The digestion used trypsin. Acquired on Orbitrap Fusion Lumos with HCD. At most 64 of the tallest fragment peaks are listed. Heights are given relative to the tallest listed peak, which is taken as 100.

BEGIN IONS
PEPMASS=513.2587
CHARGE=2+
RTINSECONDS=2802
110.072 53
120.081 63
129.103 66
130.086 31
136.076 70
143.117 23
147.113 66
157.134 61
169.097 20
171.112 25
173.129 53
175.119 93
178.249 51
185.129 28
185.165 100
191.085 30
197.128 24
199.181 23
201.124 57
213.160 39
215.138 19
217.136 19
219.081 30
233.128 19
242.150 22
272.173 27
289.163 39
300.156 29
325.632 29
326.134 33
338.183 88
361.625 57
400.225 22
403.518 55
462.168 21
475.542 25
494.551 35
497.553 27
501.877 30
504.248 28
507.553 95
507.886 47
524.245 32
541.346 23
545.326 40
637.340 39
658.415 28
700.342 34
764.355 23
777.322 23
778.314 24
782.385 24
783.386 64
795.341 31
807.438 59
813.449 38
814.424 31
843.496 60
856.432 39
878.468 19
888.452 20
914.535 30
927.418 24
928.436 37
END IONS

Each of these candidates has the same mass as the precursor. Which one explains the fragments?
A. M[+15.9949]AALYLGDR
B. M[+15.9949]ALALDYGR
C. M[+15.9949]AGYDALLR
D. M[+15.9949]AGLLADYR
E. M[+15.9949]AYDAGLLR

D - M[+15.9949]AGLLADYR.

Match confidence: near certain, 99%
Fragment assignments:
136.076 Y immonium
175.119 y1+
191.085 a2+
219.081 b2+
338.183 y2+
504.248 precursor-H2O++
524.245 y4+
807.438 y7+
878.468 y8+